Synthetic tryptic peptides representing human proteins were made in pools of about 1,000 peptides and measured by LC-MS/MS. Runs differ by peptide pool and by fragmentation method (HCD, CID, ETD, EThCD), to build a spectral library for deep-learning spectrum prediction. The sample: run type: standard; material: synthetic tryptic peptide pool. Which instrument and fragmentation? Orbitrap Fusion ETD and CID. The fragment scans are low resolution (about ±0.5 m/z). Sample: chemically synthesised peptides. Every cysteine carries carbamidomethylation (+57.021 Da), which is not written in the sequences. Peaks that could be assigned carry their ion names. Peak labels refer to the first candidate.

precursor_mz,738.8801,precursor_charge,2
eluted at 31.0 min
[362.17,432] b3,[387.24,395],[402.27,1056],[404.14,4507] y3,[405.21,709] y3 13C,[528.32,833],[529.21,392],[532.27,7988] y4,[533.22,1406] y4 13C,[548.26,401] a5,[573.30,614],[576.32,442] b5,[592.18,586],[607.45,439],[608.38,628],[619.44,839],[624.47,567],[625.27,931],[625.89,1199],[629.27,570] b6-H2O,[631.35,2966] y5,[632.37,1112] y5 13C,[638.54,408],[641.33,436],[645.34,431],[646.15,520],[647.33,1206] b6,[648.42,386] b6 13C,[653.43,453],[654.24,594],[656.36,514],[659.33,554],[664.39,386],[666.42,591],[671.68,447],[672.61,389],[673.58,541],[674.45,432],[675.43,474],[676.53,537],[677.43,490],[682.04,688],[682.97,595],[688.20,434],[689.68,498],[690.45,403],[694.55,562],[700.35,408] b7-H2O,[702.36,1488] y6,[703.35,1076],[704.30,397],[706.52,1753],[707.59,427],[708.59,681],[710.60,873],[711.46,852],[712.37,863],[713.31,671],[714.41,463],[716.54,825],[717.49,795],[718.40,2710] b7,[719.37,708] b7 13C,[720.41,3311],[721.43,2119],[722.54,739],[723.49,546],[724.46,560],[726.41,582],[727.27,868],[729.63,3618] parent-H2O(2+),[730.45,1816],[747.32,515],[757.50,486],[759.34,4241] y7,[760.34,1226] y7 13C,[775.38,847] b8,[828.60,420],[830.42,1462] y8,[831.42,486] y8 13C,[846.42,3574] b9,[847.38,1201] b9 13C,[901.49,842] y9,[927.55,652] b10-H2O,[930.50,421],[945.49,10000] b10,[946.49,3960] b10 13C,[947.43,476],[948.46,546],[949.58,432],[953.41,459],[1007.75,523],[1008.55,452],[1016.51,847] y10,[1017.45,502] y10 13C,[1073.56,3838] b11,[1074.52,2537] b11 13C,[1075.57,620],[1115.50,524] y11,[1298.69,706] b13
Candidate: YVVVDAAGAVKPQC (99%)
Modified residues: only the fixed ones | Molecular formula: C65H105N17O20S | Calculated mass: 1475.7443 Da | Precursor error: +0.9 ppm | Cleavages seen: 10 of 13 | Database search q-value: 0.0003 | Neutral mass: 1475.746 Da | Order taken from the database: Y1-V3, P12-Q13